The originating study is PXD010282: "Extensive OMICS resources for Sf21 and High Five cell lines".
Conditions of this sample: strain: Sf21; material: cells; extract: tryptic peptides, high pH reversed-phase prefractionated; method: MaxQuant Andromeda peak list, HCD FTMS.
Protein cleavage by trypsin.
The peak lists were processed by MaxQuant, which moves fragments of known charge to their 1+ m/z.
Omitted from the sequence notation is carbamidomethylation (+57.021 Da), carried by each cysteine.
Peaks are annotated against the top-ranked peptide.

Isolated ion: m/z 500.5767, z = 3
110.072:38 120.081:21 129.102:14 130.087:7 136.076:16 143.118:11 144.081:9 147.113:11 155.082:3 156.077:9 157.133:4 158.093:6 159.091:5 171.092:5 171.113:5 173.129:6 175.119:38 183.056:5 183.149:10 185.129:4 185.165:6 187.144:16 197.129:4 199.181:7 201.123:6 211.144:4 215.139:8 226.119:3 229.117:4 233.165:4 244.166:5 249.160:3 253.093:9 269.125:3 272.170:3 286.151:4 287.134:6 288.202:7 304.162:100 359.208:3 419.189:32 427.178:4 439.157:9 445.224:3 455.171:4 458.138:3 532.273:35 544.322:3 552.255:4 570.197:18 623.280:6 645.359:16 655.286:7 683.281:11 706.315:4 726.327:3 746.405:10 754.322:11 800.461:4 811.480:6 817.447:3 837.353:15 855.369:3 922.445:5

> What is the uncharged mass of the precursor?
The neutral mass is 1498.708 Da, from (m/z − 1.00728) × 3.

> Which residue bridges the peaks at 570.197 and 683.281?
For a gap of 113.084, the match is leucine or isoleucine (L/I), with residue mass 113.084.

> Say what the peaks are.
[(175.12, "y1"), (304.16, "y2"), (419.19, "y3"), (532.27, "y4"), (645.36, "y5"), (746.41, "y6"), (817.45, "y7"), (455.17, "b4"), (570.20, "b5"), (683.28, "b6"), (754.32, "b7"), (855.37, "b8"), (158.09, "y1-NH3"), (286.15, "y2-H2O"), (287.13, "y2-NH3"), (837.35, "b8-H2O"), (427.18, "a4"), (655.29, "a6"), (726.33, "a7"), (157.13, "internal LA-CO"), (185.13, "internal LA"), (187.14, "internal TL-CO"), (197.13, "internal TL-H2O"), (201.12, "internal DL-CO"), (215.14, "internal TL"), (229.12, "internal DL"), (253.09, "internal HD"), (439.16, "internal GEHD"), (110.07, "H immonium")]

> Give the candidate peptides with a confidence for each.
MGEHDLATLIDER
Confidence: 0.99

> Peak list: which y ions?
y1, y2, y3, y4, y5, y6 and y7.

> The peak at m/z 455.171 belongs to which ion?
The ion b4 gives the peak at m/z 455.171; it corresponds to the first 4 residues (MGEH), charge 1+.